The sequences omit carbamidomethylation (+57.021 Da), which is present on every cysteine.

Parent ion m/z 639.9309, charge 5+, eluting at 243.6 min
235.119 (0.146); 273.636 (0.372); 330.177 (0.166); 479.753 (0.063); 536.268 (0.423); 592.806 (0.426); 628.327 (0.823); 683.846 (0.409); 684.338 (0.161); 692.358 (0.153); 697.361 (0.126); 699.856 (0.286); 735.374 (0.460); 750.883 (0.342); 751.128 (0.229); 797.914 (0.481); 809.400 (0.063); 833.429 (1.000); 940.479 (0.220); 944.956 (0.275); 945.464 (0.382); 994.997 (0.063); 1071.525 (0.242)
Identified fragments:
- PH internal, 235.119
- b5^2, 273.636
- b6^2, 330.177
- b9^2, 479.753
- y9^2, 536.268
- y10^2, 592.806
- y11^2, 628.327
- y12-17^2, 683.846
- y12^2, 692.358
- y6, 697.361
- b15^2, 797.914
- b16^2, 833.429
- y8, 940.479
- y17^2, 944.956
- y17^2 M+1, 945.464
- y9, 1071.525
Sequence: PVPHDLLADLHVTADAFQALMDKDQGLHK [90%]
Modified residues: none; Molecular formula: C142H223N39O43S; Monoisotopic mass: 3194.6183 Da; Error: -0.0 ppm; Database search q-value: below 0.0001; Neutral mass: 3194.618 Da; Order not fixed by the main ion series: P1-D5, L7-D9, L10-V12, T13-D15, D22-K23, D24-K29

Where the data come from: The biological source of the sample is Pseudomonas putida KT2440. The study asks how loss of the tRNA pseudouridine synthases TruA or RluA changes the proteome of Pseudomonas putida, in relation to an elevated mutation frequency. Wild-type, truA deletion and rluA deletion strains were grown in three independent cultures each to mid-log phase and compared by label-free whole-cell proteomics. Recorded for this sample: strain: PaW85 (KT2440 isogenic); material: whole cells; genotype: wild type; medium: M9 glucose + casamino acids; time: mid-log phase. The protease here was trypsin. The mass spectrometer used for acquisition was LTQ Orbitrap XL.